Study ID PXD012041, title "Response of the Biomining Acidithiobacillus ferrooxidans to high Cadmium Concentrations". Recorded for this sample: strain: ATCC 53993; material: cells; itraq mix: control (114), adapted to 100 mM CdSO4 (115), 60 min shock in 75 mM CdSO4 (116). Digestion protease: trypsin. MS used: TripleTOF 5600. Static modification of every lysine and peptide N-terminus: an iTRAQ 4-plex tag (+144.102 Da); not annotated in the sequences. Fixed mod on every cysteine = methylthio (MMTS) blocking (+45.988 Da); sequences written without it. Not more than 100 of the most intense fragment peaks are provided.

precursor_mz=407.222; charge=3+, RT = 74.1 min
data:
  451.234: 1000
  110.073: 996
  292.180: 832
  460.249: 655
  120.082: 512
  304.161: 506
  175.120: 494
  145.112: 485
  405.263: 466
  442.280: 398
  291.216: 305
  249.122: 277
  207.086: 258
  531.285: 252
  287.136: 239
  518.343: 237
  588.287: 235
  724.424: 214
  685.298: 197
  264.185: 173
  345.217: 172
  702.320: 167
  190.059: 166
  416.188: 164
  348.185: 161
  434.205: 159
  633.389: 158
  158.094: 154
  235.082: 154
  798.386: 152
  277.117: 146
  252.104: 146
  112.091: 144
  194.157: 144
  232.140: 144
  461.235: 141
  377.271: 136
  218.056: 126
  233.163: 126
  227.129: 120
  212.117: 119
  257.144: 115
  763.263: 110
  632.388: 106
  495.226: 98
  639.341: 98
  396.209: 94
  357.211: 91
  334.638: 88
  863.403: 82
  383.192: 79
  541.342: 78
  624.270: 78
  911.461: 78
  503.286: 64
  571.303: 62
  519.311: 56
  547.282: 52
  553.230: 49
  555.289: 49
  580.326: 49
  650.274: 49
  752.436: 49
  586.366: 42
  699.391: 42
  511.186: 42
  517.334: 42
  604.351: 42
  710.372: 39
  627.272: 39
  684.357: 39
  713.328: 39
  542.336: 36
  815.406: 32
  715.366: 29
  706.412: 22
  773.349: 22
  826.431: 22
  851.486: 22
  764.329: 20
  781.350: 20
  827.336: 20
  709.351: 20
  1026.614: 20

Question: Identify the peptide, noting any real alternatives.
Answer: FLINHFER 0.99

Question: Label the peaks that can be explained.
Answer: 175.120 y1, 304.161 y2, 451.234 y3, 588.287 y4, 702.320 y5, 815.406 y6, 292.180 b1, 405.263 b2, 518.343 b3, 632.388 b4, 158.094 y1-17, 287.136 y2-17, 434.205 y3-17, 685.298 y5-17, 798.386 y6-17, 911.461 y7-17, 264.185 a1, 377.271 a2, 249.122 int(FE-28), 277.117 int(FE), 110.073 H immonium, 120.082 F immonium